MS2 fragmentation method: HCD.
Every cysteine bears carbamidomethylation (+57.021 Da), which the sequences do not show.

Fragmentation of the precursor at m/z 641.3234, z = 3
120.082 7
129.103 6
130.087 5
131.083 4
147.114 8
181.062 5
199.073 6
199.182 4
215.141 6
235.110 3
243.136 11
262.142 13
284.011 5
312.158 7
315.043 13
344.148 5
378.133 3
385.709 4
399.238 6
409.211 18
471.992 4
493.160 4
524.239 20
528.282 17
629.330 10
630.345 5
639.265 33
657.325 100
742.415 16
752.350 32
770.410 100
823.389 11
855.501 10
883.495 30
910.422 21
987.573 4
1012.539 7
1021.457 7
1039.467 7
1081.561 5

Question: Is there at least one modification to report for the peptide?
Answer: No, none to report.

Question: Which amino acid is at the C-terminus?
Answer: Lysine [K].

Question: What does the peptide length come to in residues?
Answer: Residues: 16.

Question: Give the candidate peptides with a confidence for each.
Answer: RELEELLESALDDFDK 0.99

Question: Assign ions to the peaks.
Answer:
mz,ion
147.114,y1
262.142,y2
409.211,y3
524.239,y4
639.265,y5
752.350,y6
823.389,y7
910.422,y8
1039.467,y9
399.238,b3
528.282,b4
657.325,b5
770.410,b6
385.709,b6^2
883.495,b7
1012.539,b8
129.103,y1-18
130.087,y1-17
1021.457,y9-18
1081.561,b9-18
629.330,a5
742.415,a6
855.501,a7
215.141,int(EL-28)
243.136,int(EL)
344.148,int(LDD)
378.133,int(DDF)
493.160,int(DDFD)
120.082,imm(F)

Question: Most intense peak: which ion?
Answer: m/z 770.410 represents b6, namely the first 6 residues (RELEEL), charge 1+.